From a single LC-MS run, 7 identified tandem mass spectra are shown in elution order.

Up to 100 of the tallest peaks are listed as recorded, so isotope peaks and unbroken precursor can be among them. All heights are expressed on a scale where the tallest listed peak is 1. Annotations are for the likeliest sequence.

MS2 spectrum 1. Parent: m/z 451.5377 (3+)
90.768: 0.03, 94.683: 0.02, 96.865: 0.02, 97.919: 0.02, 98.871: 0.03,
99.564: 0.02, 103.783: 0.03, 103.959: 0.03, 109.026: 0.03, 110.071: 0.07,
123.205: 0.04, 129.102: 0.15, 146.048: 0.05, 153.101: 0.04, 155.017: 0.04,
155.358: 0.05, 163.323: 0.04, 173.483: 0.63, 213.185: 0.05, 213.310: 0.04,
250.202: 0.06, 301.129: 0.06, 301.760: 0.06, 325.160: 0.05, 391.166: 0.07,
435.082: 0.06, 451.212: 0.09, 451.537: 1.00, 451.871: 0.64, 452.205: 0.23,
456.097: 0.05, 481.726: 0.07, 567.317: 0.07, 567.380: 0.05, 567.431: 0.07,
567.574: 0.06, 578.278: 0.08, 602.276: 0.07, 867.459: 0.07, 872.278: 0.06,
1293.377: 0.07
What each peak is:
110.071: immonium H
325.160: y5++
391.166: b3
451.537: parent+++
451.871: parent+++ 13C
452.205: parent+++ 13C2
481.726: y8++
578.278: y4
602.276: b10++
Putative peptide: KM(ox)DPTDAKYHM (probable, 90%)
PTMs: oxidation on M2
Cleavages seen: 4 of 10
From protein: Hsp90 co-chaperone Cdc37 (CDC37, Q16543)

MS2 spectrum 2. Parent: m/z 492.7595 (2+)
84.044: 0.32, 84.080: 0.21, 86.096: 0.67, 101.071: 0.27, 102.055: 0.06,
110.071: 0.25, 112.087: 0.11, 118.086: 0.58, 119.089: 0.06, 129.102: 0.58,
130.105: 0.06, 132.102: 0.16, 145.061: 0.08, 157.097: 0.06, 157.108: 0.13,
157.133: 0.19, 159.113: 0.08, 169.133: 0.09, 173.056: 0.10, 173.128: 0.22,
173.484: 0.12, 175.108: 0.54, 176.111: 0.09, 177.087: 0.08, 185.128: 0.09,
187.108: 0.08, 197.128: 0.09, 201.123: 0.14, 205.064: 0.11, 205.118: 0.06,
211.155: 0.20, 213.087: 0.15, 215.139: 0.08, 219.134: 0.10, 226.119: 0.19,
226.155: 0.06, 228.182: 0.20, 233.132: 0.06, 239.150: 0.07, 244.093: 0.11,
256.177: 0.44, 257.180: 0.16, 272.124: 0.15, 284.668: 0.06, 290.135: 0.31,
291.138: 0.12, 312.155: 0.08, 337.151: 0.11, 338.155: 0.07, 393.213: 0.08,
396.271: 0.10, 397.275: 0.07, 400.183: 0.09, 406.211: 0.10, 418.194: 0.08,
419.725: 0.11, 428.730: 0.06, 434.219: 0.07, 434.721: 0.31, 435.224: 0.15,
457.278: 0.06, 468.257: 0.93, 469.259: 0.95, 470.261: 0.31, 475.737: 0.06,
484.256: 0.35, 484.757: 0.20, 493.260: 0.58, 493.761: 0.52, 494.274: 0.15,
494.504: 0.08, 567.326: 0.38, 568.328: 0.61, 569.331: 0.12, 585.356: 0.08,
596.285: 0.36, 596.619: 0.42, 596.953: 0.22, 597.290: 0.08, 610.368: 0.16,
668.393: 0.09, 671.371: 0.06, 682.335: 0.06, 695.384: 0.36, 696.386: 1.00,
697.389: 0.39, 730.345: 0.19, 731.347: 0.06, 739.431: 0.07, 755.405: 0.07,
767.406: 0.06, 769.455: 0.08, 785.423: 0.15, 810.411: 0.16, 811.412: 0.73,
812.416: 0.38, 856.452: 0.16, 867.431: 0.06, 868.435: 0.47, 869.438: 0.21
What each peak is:
84.044: immonium Q-NH3
101.071: immonium Q
112.087: immonium R-NH3
118.086: y1
119.089: y1 13C
157.097: y2-H2O
175.108: y2
176.111: y2 13C
226.119: b4-NH3++
228.182: a2
239.150: b2-NH3
256.177: b2
257.180: b2 13C
272.124: y3-H2O
290.135: y3
291.138: y3 13C
312.155: internal-VPD
400.183: y4-H2O
418.194: y4
434.219: b8++
468.257: b4
567.326: b5
695.384: b6
810.411: b7
867.431: b8
Putative peptide: RVPDVQDGV (secure, 99%)
PTMs: none
Cleavages seen: 6 of 8
From protein: Plectin (PLEC, Q15149)

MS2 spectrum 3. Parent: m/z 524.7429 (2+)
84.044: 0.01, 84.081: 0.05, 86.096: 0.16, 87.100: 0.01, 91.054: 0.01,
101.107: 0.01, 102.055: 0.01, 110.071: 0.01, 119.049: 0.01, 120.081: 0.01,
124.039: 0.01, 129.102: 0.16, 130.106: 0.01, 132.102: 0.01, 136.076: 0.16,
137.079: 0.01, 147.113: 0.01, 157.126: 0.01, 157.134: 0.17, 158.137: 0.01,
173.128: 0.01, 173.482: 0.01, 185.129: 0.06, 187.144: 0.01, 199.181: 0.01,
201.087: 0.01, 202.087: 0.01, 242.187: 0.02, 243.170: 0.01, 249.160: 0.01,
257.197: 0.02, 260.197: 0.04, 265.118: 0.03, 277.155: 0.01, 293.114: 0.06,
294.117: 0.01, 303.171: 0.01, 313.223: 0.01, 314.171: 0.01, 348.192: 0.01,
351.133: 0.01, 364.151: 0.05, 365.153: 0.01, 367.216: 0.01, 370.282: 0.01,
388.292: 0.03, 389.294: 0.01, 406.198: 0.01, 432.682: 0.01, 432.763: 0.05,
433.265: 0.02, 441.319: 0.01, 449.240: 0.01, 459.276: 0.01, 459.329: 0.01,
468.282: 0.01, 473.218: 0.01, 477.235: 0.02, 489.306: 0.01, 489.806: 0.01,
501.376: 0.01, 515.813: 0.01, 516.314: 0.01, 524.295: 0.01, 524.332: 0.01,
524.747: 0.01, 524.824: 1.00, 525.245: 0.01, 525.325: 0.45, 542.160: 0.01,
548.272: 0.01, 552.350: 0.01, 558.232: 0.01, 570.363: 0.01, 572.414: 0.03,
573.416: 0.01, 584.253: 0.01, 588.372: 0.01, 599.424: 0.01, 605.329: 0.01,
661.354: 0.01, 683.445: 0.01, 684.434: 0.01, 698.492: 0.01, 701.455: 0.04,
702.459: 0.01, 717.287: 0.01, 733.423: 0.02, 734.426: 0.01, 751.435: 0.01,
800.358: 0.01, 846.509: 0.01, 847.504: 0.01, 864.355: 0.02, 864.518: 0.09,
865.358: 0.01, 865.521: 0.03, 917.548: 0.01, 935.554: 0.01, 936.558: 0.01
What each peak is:
84.044: immonium E-H2O
86.096: immonium L/I
87.100: immonium L/I 13C
102.055: immonium E
110.071: immonium H
120.081: immonium F
132.102: y1
157.134: a2
158.137: a2 13C
185.129: b2
432.682: y7++
473.218: y4
584.253: y5-H2O
717.287: y6
800.358: y7-CH4SO
864.355: y7
865.358: y7 13C
Putative peptide: AIFDEGHM(ox)L (secure, 99%)
PTMs: oxidation on M8
Cleavages seen: 4 of 8
From protein: SWI/SNF-related matrix-associated actin-dependent regulator of chromatin subfamily A containing DEAD/H box 1 (SMARCAD1, Q9H4L7)
Another precursor seems to contribute: ALYEALKKL, 2+, precursor 524.82. Ions: y2 260.197, b3 348.192, y3 388.292, b4 477.235, y4 501.376, b5 548.272, y5 572.414, b6 661.354, y6 701.455, y7 864.518, b8 917.548

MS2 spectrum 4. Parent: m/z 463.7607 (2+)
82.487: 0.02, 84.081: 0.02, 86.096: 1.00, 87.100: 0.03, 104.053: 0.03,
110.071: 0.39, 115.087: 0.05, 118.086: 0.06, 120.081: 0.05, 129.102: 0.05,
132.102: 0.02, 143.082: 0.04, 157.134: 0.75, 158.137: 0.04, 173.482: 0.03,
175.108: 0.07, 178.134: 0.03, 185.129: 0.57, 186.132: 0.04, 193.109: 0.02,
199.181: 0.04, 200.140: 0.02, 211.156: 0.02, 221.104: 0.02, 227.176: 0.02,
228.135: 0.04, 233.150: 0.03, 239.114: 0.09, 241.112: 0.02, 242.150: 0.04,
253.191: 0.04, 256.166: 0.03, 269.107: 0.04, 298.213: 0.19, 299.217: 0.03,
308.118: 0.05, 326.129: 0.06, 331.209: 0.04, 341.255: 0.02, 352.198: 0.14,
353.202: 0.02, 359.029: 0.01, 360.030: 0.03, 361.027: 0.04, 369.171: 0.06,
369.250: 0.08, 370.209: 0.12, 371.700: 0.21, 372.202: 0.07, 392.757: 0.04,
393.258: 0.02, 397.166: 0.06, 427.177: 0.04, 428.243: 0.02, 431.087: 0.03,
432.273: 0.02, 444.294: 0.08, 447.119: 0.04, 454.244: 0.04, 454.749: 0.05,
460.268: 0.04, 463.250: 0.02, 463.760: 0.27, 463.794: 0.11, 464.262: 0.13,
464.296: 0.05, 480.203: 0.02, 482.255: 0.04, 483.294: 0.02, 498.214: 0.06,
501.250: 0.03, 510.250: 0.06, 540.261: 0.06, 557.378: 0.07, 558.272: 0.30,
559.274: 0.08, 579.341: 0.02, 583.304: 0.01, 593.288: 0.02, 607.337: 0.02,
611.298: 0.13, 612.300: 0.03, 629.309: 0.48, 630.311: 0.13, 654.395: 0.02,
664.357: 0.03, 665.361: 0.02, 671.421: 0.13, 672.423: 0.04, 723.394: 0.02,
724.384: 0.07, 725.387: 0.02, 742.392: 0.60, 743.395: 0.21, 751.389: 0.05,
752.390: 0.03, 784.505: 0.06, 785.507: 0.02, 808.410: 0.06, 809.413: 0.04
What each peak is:
86.096: immonium L/I
87.100: immonium L/I 13C
104.053: immonium M
110.071: immonium H
132.102: y1
157.134: a2
158.137: a2 13C
185.129: b2
186.132: b2 13C
199.181: internal-LL-CO
221.104: internal-HT-H2O
227.176: internal-LL
233.150: y2
239.114: internal-HT
241.112: internal-MH-CO
242.150: internal-LAG
269.107: internal-MH
298.213: b3
299.217: b3 13C
326.129: internal-GMH
341.255: a4
352.198: y3-H2O
353.202: y3-H2O 13C
369.250: b4
370.209: y3
371.700: y7++
372.202: y7++ 13C
397.166: internal-AGMH
427.177: internal-GMHT
428.243: y8++
463.760: parent++
464.262: parent++ 13C
501.250: y4
540.261: y5-H2O
558.272: y5
559.274: y5 13C
611.298: y6-H2O
612.300: y6-H2O 13C
629.309: y6
630.311: y6 13C
724.384: y7-H2O
725.387: y7-H2O 13C
742.392: y7
743.395: y7 13C
Putative peptide: ALLAGMHTL (secure, 99%)
PTMs: none
Cleavages seen: 8 of 8
From protein: COMM domain-containing protein 5 (COMMD5, Q9GZQ3)
Another precursor seems to contribute: AALNLIRGV, 2+, precursor 463.79. Ions: y1 118.086, b2 143.082, y2 175.108, b3 256.166, y3 331.209, y4 444.294, b5 483.294, y5 557.378, y6 671.421, y7 784.505

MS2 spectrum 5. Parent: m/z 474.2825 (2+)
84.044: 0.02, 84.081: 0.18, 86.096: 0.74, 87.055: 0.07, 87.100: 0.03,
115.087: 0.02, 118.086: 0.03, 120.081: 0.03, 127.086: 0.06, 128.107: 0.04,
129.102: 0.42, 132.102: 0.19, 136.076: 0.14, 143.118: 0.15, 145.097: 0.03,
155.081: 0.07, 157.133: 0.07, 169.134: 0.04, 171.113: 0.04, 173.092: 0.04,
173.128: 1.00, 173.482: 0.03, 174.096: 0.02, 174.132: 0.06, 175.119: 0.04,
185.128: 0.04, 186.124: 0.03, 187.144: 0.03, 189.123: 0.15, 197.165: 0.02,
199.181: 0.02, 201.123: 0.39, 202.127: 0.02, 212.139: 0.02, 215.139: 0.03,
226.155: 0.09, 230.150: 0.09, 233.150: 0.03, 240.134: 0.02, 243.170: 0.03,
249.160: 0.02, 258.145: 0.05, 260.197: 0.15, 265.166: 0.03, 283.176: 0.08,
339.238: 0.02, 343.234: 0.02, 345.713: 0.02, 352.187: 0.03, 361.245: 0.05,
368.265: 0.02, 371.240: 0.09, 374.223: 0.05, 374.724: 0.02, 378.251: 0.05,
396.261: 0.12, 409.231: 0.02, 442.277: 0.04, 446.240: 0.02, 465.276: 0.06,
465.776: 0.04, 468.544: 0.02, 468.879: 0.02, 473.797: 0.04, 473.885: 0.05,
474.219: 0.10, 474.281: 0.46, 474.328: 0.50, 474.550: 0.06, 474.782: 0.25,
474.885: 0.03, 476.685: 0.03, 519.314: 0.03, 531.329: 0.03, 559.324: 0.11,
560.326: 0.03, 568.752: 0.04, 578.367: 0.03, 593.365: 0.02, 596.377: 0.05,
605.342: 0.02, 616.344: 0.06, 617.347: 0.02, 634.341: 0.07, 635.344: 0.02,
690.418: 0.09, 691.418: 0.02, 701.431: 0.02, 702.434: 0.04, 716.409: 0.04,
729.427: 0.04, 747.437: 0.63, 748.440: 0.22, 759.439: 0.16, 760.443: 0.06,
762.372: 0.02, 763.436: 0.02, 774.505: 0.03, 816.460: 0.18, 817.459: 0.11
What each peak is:
84.081: immonium K-NH3
86.096: immonium L/I
87.100: immonium L/I 13C
127.086: internal-GP-CO
132.102: y1
136.076: immonium Y
155.081: internal-GP
171.113: y2-H2O
173.128: a2
174.132: a2 13C
189.123: y2
201.123: b2
202.127: b2 13C
226.155: internal-PK
230.150: a3
240.134: b3-H2O
258.145: b3
283.176: internal-GPK
339.238: internal-PKL
345.713: y6++
352.187: y3
374.223: y7++
374.724: y7++ 13C
396.261: internal-LGPK
474.281: parent++
474.782: parent++ 13C
559.324: internal-PKLYG
560.326: internal-PKLYG 13C
578.367: b6-H2O
593.365: y5
596.377: b6
690.418: y6
691.418: y6 13C
747.437: y7
748.440: y7 13C
759.439: b7
760.443: b7 13C
816.460: b8
817.459: b8 13C
Putative peptide: SLGPKLYGI (secure, 99%)
PTMs: none
Cleavages seen: 6 of 8
From protein: Choline kinase alpha (CHKA, P35790)

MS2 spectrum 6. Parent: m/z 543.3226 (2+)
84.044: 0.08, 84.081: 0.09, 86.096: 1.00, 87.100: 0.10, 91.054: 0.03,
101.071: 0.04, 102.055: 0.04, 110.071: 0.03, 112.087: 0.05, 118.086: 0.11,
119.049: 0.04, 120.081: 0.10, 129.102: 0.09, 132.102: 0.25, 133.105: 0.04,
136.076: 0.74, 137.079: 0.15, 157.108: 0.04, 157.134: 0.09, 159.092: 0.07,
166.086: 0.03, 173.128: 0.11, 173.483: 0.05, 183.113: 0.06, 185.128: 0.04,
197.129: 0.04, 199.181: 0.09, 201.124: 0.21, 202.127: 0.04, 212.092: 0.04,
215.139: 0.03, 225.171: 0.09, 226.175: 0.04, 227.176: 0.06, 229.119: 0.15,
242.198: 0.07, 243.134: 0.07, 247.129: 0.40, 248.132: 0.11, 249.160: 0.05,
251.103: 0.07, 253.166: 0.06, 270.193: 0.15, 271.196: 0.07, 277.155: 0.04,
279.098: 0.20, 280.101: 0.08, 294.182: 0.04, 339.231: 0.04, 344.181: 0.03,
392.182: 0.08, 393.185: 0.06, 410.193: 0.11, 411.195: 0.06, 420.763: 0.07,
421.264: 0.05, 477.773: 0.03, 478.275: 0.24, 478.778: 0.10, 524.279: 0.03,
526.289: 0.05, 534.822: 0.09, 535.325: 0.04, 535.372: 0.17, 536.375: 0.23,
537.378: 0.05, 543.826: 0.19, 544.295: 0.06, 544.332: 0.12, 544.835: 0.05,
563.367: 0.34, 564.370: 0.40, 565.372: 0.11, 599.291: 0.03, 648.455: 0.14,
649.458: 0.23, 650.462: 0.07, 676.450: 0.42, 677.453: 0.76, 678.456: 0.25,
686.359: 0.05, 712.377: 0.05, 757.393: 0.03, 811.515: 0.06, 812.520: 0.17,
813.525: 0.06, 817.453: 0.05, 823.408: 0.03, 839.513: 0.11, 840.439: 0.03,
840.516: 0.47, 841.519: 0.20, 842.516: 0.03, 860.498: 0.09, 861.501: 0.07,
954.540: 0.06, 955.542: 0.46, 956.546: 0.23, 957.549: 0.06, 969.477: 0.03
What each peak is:
86.096: immonium L/I
87.100: immonium L/I 13C
112.087: immonium R-NH3
132.102: y1
133.105: y1 13C
136.076: immonium Y
137.079: immonium Y 13C
229.119: y2-H2O
242.198: a2
247.129: y2
248.132: y2 13C
253.166: b2-NH3
270.193: b2
271.196: b2 13C
294.182: internal-PPV
392.182: y3-H2O
410.193: y3
477.773: b8++
535.372: a5
563.367: b5
648.455: a6
676.450: b6
811.515: a7
839.513: b7
954.540: b8
Putative peptide: RLPPVLYDI (secure, 99%)
PTMs: none
Cleavages seen: 5 of 8
From protein: DDB1- and CUL4-associated factor 5 (DCAF5, Q96JK2)

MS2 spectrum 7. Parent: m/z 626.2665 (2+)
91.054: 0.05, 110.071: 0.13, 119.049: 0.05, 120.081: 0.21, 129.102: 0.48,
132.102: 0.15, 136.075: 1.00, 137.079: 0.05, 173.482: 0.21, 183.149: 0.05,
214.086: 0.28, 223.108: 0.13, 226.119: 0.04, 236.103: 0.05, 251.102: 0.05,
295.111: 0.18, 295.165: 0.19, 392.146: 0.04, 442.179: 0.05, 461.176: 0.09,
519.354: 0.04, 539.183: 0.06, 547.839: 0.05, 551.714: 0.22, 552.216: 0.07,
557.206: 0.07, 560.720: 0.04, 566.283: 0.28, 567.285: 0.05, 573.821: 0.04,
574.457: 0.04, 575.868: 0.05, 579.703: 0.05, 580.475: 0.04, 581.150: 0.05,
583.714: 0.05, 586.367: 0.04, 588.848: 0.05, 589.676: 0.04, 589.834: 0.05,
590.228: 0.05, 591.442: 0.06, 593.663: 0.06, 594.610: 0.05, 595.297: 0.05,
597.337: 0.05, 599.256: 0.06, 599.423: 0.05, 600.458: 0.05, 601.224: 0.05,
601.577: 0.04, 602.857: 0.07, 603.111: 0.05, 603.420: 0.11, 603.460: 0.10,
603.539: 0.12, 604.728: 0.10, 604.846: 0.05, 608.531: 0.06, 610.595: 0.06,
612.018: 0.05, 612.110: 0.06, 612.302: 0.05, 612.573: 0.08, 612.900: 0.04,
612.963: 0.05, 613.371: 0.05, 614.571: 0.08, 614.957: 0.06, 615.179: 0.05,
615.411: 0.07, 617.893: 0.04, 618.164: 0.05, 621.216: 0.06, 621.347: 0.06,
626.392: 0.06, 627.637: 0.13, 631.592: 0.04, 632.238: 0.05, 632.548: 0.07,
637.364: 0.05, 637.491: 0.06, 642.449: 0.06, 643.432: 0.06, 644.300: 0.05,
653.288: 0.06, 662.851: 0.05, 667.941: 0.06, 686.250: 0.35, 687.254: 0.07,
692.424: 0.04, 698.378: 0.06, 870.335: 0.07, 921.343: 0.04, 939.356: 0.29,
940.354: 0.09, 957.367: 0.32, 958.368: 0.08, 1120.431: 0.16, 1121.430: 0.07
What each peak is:
120.081: immonium F
132.102: y1
136.075: immonium Y
137.079: immonium Y 13C
295.111: b2
295.165: y2
392.146: internal-FDE
442.179: b3
539.183: internal-M(ox)FDE
557.206: b4
566.283: y5
567.285: y5 13C
686.250: b5
687.254: b5 13C
870.335: b7
939.356: b8-H2O
940.354: b8-H2O 13C
957.367: b8
958.368: b8 13C
1120.431: b9
1121.430: b9 13C
Putative peptide: FM(ox)FDEPSSYL (secure, 99%)
PTMs: oxidation on M2
Cleavages seen: 7 of 9
From protein: ATP-binding cassette sub-family E member 1 (ABCE1, P61221)

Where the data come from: The sample originates from Homo sapiens. Sample details: run type: fraction series; strain: SK-N-MC expressing HLA-A*02:01; material: cells; health: Ewing sarcoma; treatment: interferon gamma; dose: 100 IU/mL; time: 24 h; extract: HLA class I peptides (bb7.2 immunoprecipitation); fraction: 3. Proteolytic digestion was not part of the sample preparation. MS2 spectra: HCD, acquired on Orbitrap Fusion.